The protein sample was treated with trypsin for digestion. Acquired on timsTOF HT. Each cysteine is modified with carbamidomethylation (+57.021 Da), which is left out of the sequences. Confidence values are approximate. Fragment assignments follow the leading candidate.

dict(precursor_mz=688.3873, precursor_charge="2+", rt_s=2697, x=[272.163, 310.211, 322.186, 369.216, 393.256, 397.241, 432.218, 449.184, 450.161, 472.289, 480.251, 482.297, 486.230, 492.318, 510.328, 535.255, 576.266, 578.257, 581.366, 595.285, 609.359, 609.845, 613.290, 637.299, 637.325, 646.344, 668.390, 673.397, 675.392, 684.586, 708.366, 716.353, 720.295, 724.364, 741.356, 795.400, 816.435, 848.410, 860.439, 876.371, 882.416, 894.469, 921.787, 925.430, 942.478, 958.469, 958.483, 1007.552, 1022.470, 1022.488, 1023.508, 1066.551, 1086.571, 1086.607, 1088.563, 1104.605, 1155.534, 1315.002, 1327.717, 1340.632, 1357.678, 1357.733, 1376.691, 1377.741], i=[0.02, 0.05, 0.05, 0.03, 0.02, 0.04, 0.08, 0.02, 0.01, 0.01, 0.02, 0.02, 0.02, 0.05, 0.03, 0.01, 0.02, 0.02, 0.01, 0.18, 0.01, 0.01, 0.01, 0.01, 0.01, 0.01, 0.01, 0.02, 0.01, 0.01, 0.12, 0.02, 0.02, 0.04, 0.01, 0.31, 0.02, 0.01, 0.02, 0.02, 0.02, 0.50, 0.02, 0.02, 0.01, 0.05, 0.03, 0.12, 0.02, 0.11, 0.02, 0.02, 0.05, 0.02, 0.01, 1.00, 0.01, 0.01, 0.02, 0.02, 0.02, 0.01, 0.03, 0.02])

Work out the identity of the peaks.
| m/z | ion |
|---|---|
| 272.16 | b3 |
| 310.21 | PIV internal |
| 369.22 | b4 |
| 432.22 | y4 |
| 482.30 | b5 |
| 510.33 | PIVSL internal |
| 578.26 | y5-NH3 |
| 581.37 | b6 |
| 595.29 | y5 |
| 668.39 | b7 |
| 708.37 | y6 |
| 795.40 | y7 |
| 894.47 | y8 |
| 1007.55 | y9 |
| 1086.61 | y10-H2O |
| 1104.61 | y10 |

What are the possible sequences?
TGIPIVSLYGNNK, probability 99%

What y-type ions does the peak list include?
y4, y5, y6, y7, y8, y9 and y10.

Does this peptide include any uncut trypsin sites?
No missed cleavages.